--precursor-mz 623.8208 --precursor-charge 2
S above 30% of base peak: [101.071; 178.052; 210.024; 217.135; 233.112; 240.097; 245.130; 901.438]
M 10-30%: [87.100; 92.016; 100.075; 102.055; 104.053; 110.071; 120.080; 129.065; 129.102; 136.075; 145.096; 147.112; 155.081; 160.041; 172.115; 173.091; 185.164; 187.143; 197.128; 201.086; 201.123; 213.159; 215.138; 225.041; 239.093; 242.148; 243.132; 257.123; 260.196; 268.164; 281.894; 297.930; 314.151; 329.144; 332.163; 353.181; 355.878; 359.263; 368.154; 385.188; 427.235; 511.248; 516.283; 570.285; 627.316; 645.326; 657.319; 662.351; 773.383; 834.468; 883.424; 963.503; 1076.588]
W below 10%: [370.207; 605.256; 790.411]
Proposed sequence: MLSLAEQQLVD (secure, 99%)
PTMs: none
Monoisotopic mass: 1245.6275 Da
Bonds covered: 7 of 10
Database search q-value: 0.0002
From protein: Pro-cathepsin H (CTSH, P09668)
Position in protein: 161-171
Observed mass: 1245.627 Da
Residues whose order the peaks leave open: M1-L2, L4-A5, V10-D11
Marked peaks: [(101.071, "immonium Q"), (102.055, "immonium E"), (104.053, "immonium M"), (217.135, "a2"), (233.112, "y2"), (245.130, "b2"), (314.151, "b3-H2O"), (329.144, "AEQ internal"), (332.163, "b3"), (370.207, "QQL internal"), (427.235, "b4-H2O"), (516.283, "b5"), (627.316, "b6-H2O"), (645.326, "b6"), (773.383, "b7"), (883.424, "b8-H2O"), (901.438, "b8")]

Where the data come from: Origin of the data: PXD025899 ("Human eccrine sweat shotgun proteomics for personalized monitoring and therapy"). Source organism: Homo sapiens. Sample conditions: material: eccrine sweat; clinical group: healthy. The digestion used trypsin. The spectra were recorded on Q Exactive Plus. Fragment peaks have been charge-reduced to 1+ wherever their charge could be determined.